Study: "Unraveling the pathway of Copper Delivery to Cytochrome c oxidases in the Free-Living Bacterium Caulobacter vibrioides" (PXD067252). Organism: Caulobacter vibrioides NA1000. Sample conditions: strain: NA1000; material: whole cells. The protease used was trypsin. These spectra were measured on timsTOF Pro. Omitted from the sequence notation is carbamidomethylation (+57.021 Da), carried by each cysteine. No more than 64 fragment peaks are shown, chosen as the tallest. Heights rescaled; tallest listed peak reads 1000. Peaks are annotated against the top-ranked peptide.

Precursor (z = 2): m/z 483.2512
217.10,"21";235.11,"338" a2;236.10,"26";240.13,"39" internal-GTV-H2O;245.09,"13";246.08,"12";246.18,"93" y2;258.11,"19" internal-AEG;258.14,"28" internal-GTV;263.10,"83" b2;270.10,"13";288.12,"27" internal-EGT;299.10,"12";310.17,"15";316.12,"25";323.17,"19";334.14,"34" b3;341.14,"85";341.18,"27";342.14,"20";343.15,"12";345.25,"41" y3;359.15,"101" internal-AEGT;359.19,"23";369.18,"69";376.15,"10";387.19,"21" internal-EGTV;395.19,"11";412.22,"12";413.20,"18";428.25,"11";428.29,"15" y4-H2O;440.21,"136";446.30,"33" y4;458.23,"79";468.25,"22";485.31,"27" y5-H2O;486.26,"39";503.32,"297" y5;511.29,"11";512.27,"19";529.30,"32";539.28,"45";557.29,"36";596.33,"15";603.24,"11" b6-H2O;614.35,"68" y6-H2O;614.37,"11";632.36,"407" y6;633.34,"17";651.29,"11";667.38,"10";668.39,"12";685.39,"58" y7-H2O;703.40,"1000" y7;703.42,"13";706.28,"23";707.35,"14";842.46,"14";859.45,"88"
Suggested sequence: DFAEGTVVK
Confidence: 99%
PTMs: none
Calculated monoisotopic mass: 964.4866 Da
Bonds covered: 6 of 8
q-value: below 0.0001
Protein: 30S ribosomal protein S1 (CCNA_03702, A0A0H3CCW5)
Residues: 26-34
Order taken from the database: D1-F2, V8-K9